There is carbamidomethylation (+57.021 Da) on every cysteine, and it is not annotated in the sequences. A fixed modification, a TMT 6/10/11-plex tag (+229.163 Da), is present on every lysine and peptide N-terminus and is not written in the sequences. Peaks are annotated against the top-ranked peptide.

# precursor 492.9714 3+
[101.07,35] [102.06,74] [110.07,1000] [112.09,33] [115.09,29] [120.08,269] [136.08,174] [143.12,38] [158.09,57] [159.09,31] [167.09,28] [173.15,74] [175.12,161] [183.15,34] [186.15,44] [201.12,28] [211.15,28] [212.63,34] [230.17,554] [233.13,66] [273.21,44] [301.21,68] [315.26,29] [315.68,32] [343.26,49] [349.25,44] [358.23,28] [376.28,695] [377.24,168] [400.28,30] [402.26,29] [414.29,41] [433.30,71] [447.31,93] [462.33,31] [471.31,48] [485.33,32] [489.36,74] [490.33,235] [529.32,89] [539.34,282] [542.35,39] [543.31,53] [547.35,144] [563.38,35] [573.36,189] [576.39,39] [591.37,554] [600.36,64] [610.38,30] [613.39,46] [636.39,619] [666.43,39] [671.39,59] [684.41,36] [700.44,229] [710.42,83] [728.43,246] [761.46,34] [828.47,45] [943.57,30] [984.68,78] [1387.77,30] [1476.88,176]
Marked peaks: 376.28 [y1 +K], 539.34 [y2 +Y], 636.39 [y3 +P], 377.24 [b1 +F], 490.33 [b2 +I], 591.37 [b3 +T], 728.43 [b4 +H], 573.36 [b3-H2O], 710.42 [b4-H2O], 349.25 [a1], 462.33 [a2], 563.38 [a3], 700.44 [a4], 183.15 [internal IP-CO], 211.15 [internal IP], 110.07 [H immonium], 120.08 [F immonium], 136.08 [Y immonium], 230.17 [cleaved tag]
Best candidate: FITHIPYK
Confidence: confident
Mods: only the fixed ones | Formula: C67[13C]8H115N13[15N]2O15 | Error: +1.2 ppm | Explained intensity: 69% | Bond coverage: 7 of 7 | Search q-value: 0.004 | Taxon: Cupriavidus necator | Specificity: one end was not made by the enzyme

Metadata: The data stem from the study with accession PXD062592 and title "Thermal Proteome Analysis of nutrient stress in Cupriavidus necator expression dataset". Taxonomy: Cupriavidus necator H16. Conditions of this sample: strain: H16; material: cells. Digestion of the proteins employed trypsin. The instrument was Q Exactive. Charge deconvolution was applied to those fragments whose charge was readable.